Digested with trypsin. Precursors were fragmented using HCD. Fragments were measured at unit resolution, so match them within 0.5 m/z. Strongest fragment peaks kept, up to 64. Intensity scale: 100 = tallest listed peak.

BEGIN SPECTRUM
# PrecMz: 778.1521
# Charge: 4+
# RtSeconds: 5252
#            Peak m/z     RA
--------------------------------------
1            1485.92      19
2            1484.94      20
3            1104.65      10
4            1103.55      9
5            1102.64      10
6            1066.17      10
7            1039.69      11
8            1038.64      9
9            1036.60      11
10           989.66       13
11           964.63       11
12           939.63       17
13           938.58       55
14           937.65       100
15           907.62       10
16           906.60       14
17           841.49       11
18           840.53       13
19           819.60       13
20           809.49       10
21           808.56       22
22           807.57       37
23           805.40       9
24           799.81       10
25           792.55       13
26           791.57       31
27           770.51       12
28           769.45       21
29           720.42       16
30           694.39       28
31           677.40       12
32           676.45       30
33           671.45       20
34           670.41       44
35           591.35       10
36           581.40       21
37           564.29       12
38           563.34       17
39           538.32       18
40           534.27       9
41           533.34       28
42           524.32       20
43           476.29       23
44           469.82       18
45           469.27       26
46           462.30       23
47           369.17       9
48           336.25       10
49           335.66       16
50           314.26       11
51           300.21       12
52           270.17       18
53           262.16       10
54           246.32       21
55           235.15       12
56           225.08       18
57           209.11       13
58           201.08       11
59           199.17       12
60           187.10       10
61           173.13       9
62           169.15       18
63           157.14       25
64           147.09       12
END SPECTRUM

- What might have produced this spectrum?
  (carb)-LLSHSLLVTLAC(cam)HHPSDFTPAVHASLDK (0.90)

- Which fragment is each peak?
  y1+ at 147.09, y2+ at 262.16, y4+ at 462.30, y5+ at 533.34, y6+ at 670.41, y7+ at 769.45, y8+ at 840.53, y9+ at 937.65, y9++ at 469.27, y10+ at 1038.64, b1+ at 157.14, b2+ at 270.17, b5+ at 581.40, b6+ at 694.39, b7+ at 807.57, b8+ at 906.60, b18++ at 1036.60, b4-H2O+ at 476.29, b5-H2O+ at 563.34, b9-H2O+ at 989.66, b6-H2O+ or b12++ at 676.45, y20++ or b10-H2O+ at 1102.64, y5+ iso1 at 534.27, y6+ iso1 at 671.45, y7+ iso1 at 770.51, b7+ iso1 at 808.56, b8+ iso1 at 907.62, y9+ iso1 at 938.58